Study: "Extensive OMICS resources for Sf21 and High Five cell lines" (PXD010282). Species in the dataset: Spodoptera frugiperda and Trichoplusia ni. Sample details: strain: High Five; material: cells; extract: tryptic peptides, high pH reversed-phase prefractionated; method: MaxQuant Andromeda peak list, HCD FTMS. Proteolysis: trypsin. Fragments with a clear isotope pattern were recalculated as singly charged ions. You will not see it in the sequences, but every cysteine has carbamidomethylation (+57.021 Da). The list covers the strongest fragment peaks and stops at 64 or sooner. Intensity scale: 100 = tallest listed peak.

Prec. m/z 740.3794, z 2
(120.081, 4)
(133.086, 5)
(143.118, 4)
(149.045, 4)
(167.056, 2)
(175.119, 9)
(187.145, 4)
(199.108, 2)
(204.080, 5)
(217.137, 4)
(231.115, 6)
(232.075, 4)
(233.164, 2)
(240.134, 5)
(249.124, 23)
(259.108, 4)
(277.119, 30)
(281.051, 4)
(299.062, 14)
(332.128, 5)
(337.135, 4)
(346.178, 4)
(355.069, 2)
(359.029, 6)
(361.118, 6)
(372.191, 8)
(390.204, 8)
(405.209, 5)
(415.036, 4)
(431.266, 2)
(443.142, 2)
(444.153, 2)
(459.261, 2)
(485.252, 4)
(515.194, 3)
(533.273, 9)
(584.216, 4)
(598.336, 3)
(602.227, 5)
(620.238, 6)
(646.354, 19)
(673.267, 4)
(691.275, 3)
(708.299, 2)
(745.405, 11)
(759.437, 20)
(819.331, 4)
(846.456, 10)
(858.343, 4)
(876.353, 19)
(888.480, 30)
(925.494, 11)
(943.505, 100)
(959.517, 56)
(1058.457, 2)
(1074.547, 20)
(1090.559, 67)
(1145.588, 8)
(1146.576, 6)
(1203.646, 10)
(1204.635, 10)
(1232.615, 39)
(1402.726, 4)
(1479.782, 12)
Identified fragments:
120.081 → imm(F)
175.119 → y1
249.124 → a2
259.108 → b2-H2O
277.119 → b2
332.128 → internal-MAE
372.191 → b3-H2O
390.204 → b3
405.209 → y3
533.273 → y4
646.354 → y5
759.437 → y6
888.480 → y7
959.517 → y8
1090.559 → y9
1203.646 → y10
Candidate: EFIMAELLQTER - 99%
PTMs: none
Chemical formula: C65H106N16O21S
Mass error: +0.2 ppm
Bond coverage: 9 of 11
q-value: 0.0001
Precursor neutral mass: 1478.744 Da
Order taken from the database: E1-F2, T10-E11